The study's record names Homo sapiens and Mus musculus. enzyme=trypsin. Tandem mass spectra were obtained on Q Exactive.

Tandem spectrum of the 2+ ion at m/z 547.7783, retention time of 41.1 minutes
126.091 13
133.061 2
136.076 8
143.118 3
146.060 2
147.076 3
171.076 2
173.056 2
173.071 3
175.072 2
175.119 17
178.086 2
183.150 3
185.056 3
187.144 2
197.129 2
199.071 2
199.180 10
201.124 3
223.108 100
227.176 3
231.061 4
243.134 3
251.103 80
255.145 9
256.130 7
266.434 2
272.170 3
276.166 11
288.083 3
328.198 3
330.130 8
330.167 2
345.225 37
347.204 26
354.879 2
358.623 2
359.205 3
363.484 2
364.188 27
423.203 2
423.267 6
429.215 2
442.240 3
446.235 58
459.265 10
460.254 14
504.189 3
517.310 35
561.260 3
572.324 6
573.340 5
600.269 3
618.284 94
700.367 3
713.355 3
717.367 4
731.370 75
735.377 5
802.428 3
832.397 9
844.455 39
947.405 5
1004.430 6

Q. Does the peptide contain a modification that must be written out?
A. Yes, it has deamidation on N6.

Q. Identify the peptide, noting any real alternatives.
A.
  SYLLGN[Deamidated]SSPR (99%)

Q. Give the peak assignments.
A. imm Y (136.076) | int(SS-CO) (147.076) | int(GN[Deamidated]) (173.056) | int(SS) (175.072) | y1 (175.119) | int(LL-CO) (199.180) | a2 (223.108) | int(LL) (227.176) | b2 (251.103) | y2-NH3 (255.145) | y2 (272.170) | y3 (359.205) | b3 (364.188) | y4-NH3 (429.215) | y4 (446.235) | b4-H2O (459.265) | y5 (561.260) | y6-H2O (600.269) | y6 (618.284) | y7-H2O (713.355) | y7 (731.370) | y8 (844.455)

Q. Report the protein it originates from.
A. Prelamin-A/C (LMNA, P02545, Homo sapiens), residues 645 to 654 (other genes whose proteins hold it: 2).

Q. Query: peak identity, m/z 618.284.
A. That peak, m/z 618.284, is y6: the last 6 residues (GNSSPR), charge 1+.